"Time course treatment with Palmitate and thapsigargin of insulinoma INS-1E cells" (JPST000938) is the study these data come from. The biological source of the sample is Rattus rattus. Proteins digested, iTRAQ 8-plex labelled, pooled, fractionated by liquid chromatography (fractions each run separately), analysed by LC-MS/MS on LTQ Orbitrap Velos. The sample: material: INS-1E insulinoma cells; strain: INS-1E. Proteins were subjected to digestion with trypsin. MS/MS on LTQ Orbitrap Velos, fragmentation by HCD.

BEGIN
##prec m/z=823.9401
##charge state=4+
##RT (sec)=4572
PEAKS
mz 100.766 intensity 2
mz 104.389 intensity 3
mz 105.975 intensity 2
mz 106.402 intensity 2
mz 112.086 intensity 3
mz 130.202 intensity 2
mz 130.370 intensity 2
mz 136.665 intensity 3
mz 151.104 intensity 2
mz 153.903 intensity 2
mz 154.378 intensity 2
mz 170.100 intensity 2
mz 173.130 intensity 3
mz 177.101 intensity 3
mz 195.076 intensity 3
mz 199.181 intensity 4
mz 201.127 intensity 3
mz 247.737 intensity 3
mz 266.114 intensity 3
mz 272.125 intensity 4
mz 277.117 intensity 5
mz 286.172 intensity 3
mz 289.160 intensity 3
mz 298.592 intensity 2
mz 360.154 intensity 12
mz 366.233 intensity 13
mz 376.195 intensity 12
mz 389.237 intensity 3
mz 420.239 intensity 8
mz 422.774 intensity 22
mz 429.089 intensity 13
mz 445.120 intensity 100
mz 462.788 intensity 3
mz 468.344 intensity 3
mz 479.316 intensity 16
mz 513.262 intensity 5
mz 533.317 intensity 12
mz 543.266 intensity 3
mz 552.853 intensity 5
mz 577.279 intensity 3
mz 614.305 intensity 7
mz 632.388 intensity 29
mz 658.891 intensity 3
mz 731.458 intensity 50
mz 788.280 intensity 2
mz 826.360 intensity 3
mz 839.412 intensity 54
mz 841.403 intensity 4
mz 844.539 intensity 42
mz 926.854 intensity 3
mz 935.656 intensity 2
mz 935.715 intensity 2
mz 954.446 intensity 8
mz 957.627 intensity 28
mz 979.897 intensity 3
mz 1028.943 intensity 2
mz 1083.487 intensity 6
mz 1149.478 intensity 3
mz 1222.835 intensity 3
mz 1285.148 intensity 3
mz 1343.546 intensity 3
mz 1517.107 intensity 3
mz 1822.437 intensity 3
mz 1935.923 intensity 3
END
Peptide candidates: {"[iTRAQ8plex]-DLVVLLFETALLSSGFSLEDPQTHSNR": 0.99}
Calculated monoisotopic mass: 3291.7294 Da
Error: +0.6 ppm
Matched intensity: 50%
Bond coverage: 13 of 26
Neutral mass: 3291.731 Da
Fragment ions:
m/z 112.086: Imm-R-17
m/z 173.130: int. LS-28
m/z 201.127: int. LS
m/z 272.125: y2-17
m/z 277.117: int. FE
m/z 286.172: int. TAL
m/z 289.160: y2
m/z 376.195: y3
m/z 420.239: b1
m/z 513.262: y4
m/z 533.317: b2
m/z 614.305: y5
m/z 632.388: b3
m/z 731.458: b4
m/z 839.412: y7
m/z 844.539: b5
m/z 954.446: y8
m/z 957.627: b6
m/z 1083.487: y9